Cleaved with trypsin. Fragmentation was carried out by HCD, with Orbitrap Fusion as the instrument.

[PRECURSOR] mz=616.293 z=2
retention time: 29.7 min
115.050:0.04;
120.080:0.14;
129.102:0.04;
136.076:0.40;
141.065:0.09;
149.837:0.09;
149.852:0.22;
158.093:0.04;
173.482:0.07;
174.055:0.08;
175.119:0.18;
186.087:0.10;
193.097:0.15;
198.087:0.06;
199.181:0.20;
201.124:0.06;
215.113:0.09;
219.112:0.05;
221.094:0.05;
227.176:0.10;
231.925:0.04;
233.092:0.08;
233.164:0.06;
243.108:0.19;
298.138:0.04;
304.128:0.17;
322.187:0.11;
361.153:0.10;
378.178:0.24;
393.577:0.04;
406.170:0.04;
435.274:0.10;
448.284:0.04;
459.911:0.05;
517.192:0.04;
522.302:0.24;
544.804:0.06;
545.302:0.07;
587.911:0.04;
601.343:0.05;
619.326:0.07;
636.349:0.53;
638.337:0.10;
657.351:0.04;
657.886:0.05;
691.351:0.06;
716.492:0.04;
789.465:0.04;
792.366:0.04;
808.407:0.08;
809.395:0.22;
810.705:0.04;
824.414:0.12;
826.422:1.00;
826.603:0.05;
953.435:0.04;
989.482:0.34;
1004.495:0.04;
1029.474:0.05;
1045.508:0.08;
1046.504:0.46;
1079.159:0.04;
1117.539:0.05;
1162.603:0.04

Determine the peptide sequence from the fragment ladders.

Neutral precursor mass: 1230.571 Da, from m/z 616.293 at charge 2+.

We read the y series from the C-terminus, starting from water plus a proton (19.018):
y1 175.119: +156.101 = R
y2 322.187: +147.068 = F
y3 435.274: +113.087 = L/I
y4 522.302: +87.028 = S
y5 636.349: +114.047 = N
y6 826.422: +190.073 = W(+3.99)
y7 989.482: +163.060 = Y
y8 1046.504: +57.022 = G
y9 1117.539: +71.035 = A
Going from the last y ion to the whole peptide (MH+): 114.04 = maybe N, or G + G

b series, N-terminal residue first, counted from a proton (1.007):
b? 115.050: +114.043 = maybe N, or G + G
b? 186.087: +71.037 = A
b? 243.108: +57.021 = G
b? 406.170: +163.062 = Y

Combined: (114.043 Da)AGYW[+3.9949]NSLFR. These steps give only the mass of each gap. Each L may be isoleucine.

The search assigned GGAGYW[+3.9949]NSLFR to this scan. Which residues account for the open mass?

114.043 = GG (calculated 114.043)
Calculated mass 1230.578 Da; observed 1230.571 Da.

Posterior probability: 90%
Annotation:
* 175.119 = y1
* 322.187 = y2
* 435.274 = y3
* 522.302 = y4
* 636.349 = y5
* 826.422 = y6
* 989.482 = y7
* 1046.504 = y8
* 1117.539 = y9
* 115.050 = b2
* 186.087 = b3
* 243.108 = b4
* 406.170 = b5
* 808.407 = y6-18
* 809.395 = y6-17
* 1029.474 = y8-17
* 158.093 = a3
* 215.113 = a4
* 378.178 = a5
* 201.124 = int SL
* 120.080 = imm(F)
* 136.076 = imm(Y)